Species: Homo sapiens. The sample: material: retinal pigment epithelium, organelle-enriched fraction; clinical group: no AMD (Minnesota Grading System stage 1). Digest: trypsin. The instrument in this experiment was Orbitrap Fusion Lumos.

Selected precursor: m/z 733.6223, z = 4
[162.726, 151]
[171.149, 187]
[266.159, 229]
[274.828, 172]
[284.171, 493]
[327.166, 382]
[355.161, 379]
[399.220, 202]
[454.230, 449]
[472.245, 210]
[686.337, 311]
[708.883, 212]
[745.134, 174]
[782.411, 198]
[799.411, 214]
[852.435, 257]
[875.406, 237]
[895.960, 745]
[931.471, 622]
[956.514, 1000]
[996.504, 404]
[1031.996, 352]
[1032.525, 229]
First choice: EGSVVVDLAAEAGGNFETTKPGELYIHK
Chance of being right: 90%
PTMs: none
Error: -2.1 ppm
Peak labels: 284.171 y(2), 956.514 y(8), 895.960 y(16)++, 931.471 y(17)++, 472.245 b(5), 686.337 b(7), 799.411 b(8), 266.159 y(2)-H2O, 355.161 b(4)-H2O, 454.230 b(5)-H2O, 852.435 b(9)-H2O, 399.220 VDLA internal